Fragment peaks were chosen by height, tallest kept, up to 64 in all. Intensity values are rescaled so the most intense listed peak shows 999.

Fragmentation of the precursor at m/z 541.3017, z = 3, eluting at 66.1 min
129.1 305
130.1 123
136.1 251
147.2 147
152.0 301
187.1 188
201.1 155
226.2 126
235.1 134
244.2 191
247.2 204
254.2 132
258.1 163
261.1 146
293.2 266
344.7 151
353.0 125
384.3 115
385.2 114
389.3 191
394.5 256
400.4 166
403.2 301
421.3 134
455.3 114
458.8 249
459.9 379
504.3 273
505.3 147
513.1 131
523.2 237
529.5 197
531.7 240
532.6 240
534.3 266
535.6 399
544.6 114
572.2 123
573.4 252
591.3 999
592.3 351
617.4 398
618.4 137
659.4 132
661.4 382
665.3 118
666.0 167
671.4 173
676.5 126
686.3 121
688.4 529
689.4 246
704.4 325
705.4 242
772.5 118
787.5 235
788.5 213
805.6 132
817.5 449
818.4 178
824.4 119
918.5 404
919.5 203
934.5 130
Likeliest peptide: unassigned

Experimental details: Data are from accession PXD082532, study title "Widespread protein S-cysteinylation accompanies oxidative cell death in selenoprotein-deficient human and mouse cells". Organisms in this study: Homo sapiens and Mus musculus. In situ TCA precipitation, lysis with NEM thiol blocking, acetone re-precipitation, in-gel trypsin digestion; C18 nanoLC 130-min gradient, Orbitrap Fusion Lumos with FAIMS (-40/-55/-70 V), DDA with HCD and ion-trap MS2. Experimental condition: extract: in-gel tryptic digest. The proteins were cleaved with trypsin. MS instrument: Orbitrap Fusion Lumos | fragmentation: HCD. Fragment m/z values are accurate only to about 0.5.